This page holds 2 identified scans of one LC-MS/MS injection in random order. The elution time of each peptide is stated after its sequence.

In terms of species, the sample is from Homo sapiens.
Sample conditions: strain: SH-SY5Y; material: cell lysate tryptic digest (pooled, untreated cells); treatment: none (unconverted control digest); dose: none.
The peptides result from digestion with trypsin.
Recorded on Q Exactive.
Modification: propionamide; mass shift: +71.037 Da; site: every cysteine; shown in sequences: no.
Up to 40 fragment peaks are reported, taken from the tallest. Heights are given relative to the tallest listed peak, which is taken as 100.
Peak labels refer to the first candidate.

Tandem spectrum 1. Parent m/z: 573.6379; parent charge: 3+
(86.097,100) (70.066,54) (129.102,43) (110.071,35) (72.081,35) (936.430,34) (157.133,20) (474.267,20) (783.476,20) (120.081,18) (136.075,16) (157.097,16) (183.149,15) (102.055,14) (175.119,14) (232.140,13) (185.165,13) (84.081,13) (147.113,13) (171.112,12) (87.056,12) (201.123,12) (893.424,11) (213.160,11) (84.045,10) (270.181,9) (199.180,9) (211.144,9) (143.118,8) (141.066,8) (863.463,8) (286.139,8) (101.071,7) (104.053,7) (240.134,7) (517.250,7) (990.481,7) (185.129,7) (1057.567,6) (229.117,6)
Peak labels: 175.119 [y1], 232.140 [y2], 474.267 [y4], 783.476 [y7], 157.097 [b1], 286.139 [b2], 936.430 [b7], 517.250 [b8 2+], 129.102 [a1], 183.149 [int. PL-CO], 185.165 [int. LV-CO], 201.123 [int. EV-CO], 211.144 [int. PL], 213.160 [int. LV], 229.117 [int. EV], 70.066 [Imm-P], 72.081 [Imm-V], 84.045 [Imm-E-H2O], 86.097 [Imm-L/I], 87.056 [Imm-N], 102.055 [Imm-E], 110.071 [Imm-H], 136.075 [Imm-Y]
Suggested sequence: (+43.01)-LEVHYHNPLVIEGR, probability 90%
Eluted at 76.3 min

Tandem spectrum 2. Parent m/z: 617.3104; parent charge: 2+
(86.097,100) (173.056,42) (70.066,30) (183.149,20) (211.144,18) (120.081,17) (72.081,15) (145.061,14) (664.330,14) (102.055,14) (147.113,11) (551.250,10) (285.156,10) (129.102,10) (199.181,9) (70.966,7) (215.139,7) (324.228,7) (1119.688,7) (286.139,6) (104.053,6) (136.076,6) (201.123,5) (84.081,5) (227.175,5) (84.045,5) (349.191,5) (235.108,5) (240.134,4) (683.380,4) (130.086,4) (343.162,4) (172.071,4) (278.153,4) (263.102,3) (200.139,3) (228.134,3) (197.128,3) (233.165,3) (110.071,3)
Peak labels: 147.113 [y1], 278.153 [y2], 349.191 [y3], 551.250 [y5], 664.330 [y6], 173.056 [b1], 286.139 [b2], 343.162 [b3], 683.380 [b6], 129.102 [y1-H2O], 130.086 [y1-NH3], 145.061 [a1], 172.071 [int. GN], 199.181 [int. II-CO], 200.139 [int. NI-CO], 201.123 [int. IS], 227.175 [int. II], 228.134 [int. NI], 285.156 [int. IGN], 84.045 [Imm-E-H2O], 84.081 [Imm-K-NH3], 86.097 [Imm-L/I], 102.055 [Imm-E], 104.053 [Imm-M]
Suggested sequence: (+43.01)-EIGNIISDAMK, probability 90%
Eluted at 104.2 min